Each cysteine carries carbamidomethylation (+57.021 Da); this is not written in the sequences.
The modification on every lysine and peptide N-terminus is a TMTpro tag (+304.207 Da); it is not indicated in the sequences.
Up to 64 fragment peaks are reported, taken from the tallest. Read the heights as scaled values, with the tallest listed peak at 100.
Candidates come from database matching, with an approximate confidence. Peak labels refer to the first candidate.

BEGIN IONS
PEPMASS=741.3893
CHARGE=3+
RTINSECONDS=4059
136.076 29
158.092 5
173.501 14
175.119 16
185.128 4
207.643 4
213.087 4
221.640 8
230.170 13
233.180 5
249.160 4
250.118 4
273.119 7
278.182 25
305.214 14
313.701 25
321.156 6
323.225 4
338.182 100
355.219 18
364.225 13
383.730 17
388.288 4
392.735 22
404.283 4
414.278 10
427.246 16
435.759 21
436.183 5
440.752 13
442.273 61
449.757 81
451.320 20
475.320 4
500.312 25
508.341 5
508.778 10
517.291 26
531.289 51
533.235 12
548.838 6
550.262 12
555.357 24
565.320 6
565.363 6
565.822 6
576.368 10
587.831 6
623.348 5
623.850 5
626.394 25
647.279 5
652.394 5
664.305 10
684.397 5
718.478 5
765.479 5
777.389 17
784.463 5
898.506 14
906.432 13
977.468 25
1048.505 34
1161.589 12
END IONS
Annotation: y1 = 175.119, y2 = 338.182, y4 = 550.262, y5 = 664.305, y6 = 777.389, y7 = 906.432, y8 = 977.468, y9 = 1048.505, y10 = 1161.589, b1 = 442.273, b1^2+ = 221.640, b2 = 555.357, b2^2+ = 278.182, b3 = 626.394, b3^2+ = 313.701, b4^2+ = 364.225, b5 = 784.463, b5^2+ = 392.735, b6 = 898.506, b6^2+ = 449.757, b7^2+ = 531.289, b8^2+ = 587.831, b9^2+ = 623.348, y1-17 = 158.092, y2-17 = 321.156, y3-17 = 436.183, y4-17 = 533.235, y5-17 = 647.279, b4-18^2+ = 355.219, b5-18^2+ = 383.730, b6-18^2+ = 440.752, a1 = 414.278, internal-LA = 185.128, internal-PD = 213.087, internal-TGN = 273.119, immonium Y = 136.076, intact tag = 305.214, b9^2+ isotope = 623.850
Best match: HLATGNYLAAELNPDYR
Probability correct: 0.99
Modified residues: only the fixed ones; Matched intensity: 76%; Bonds covered: 15 of 16; Taxon: Rattus norvegicus; Stretches of unproven order: P14-D15

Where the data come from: Biological source: Rattus norvegicus. The digestion used trypsin. Setup: Orbitrap Fusion, HCD.